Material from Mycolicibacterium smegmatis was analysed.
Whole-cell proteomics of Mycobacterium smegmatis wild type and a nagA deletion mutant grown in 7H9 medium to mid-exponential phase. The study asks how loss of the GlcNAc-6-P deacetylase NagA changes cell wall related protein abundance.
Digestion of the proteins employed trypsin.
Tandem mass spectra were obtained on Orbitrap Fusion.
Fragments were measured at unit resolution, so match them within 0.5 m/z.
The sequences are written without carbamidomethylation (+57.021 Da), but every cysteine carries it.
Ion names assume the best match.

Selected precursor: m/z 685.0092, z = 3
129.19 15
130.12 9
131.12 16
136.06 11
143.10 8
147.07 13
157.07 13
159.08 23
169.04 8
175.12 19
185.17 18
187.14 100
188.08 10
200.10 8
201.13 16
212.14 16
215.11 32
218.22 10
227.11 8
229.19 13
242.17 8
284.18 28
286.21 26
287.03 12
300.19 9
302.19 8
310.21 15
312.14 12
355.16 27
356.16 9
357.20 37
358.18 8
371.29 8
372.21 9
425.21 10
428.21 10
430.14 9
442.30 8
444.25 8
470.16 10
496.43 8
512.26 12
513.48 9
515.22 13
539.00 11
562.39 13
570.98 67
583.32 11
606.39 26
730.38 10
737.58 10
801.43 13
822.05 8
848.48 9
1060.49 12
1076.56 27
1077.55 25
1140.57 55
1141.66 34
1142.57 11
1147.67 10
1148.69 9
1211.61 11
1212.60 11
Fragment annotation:
157.07 → y1-18 or y2^2
175.12 → y1
187.14 → a2
215.11 → b2
284.18 → b3-18
302.19 → b3
312.14 → y2
355.16 → b4-18
356.16 → b4-18 13C
425.21 → y3
442.30 → y12^3
444.25 → b5
512.26 → y4
570.98 → y10^2
583.32 → y5
606.39 → y11^2
730.38 → y6
801.43 → y7
1140.57 → y10
1141.66 → y10 13C
1211.61 → y11
Sequence: DVSAAGLDIAPNQAM(ox)ASLHR, 99%
PTMs: oxidation on M15
Molecular formula: C85H141N27O30S
Precursor error: -0.0 ppm
Matched intensity: 48%
Cleavages seen: 13 of 19
Protein match: Acyl-acyl-carrier protein desaturase DesA1 (des, I7FL78)
Organism: Mycolicibacterium smegmatis
Observed mass: 2052.006 Da